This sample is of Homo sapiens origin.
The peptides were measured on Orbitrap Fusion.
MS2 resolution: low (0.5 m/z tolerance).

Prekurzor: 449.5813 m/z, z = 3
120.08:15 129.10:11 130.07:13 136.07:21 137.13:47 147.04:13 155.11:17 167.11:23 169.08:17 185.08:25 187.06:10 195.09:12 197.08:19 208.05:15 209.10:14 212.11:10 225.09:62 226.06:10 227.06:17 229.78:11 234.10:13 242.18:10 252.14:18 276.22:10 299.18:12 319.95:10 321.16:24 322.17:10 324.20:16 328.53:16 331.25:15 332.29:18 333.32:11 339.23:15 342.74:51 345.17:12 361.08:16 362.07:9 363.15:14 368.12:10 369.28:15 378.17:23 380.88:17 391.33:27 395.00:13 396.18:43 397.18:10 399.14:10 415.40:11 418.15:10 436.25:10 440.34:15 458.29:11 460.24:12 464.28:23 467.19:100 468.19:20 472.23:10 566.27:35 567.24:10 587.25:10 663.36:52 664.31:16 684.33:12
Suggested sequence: SHK[+8.0142]PEPPVAGPGR[+10.0083] (confidence 0.99)
Mods: a heavy SILAC label on K3 and a heavy SILAC label on R13
Calculated monoisotopic mass: 1345.7222 Da
Mass error: -0.1 ppm
Protein match: WD repeat-containing protein 70 (WDR70, Q9NW82)
Position in protein: 561-573
Organism: Homo sapiens
Observed mass: 1345.722 Da
Residues the ladder does not order: S1-H2
Identified fragments: 167.11: y1-H2O, 185.08: y1, 197.08: a2, 225.09: b2, 229.78: b4²⁺, 242.18: y2, 321.16: y3-H2O, 332.29: y7²⁺, 339.23: y3, 342.74: b6²⁺, 361.08: b3, 378.17: y4-H2O, 380.88: y8²⁺, 391.33: b7²⁺, 396.18: y4, 397.18: y4 M+1, 458.29: b4, 467.19: y5, 468.19: y5 M+1, 566.27: y6, 567.24: y6 M+1, 587.25: b5, 663.36: y7, 664.31: y7 M+1, 684.33: b6